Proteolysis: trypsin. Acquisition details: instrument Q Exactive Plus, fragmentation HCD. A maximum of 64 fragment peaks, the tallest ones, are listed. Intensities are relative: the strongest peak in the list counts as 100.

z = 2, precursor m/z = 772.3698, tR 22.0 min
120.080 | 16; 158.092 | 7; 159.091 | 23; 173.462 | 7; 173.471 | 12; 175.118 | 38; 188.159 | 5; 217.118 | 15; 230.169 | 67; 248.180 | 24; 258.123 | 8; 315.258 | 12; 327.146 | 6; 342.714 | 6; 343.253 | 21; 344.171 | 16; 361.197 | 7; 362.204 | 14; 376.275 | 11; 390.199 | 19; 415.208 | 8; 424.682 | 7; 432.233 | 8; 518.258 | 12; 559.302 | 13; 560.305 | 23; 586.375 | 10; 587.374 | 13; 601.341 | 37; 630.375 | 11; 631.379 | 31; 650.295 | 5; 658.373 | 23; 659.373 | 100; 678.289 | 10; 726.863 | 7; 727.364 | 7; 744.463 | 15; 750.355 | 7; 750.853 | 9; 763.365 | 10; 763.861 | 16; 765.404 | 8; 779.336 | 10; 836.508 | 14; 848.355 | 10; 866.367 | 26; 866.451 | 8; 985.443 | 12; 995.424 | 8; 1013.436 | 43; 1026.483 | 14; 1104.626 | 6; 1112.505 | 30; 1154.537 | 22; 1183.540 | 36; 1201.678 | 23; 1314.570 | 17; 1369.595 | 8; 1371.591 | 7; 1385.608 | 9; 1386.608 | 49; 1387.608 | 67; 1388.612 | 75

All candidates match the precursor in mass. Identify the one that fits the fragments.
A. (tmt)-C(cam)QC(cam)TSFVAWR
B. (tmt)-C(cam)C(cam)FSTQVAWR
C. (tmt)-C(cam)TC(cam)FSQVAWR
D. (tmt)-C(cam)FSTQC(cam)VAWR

(tmt)-C(cam)QC(cam)TSFVAWR, option A. Number of matched b and y ions: 15 for A, 9 for B, 9 for C and 8 for D.

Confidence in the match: very high
Peak identities: 175.12 = y1; 361.20 = y2; 432.23 = y3; 765.40 = y6; 866.45 = y7; 1026.48 = y8; 1154.54 = y9; 390.20 = b1; 518.26 = b2; 678.29 = b3; 779.34 = b4; 866.37 = b5; 1013.44 = b6; 1112.51 = b7; 1183.54 = b8; 158.09 = y1-NH3; 344.17 = y2-NH3; 415.21 = y3-NH3; 848.36 = b5-H2O; 995.42 = b6-H2O; 362.20 = a1; 650.30 = a3; 985.44 = a6; 763.37 = precursor-H2O++; 763.86 = precursor-NH3++; 120.08 = imm(F); 159.09 = imm(W); 230.17 = cleaved tag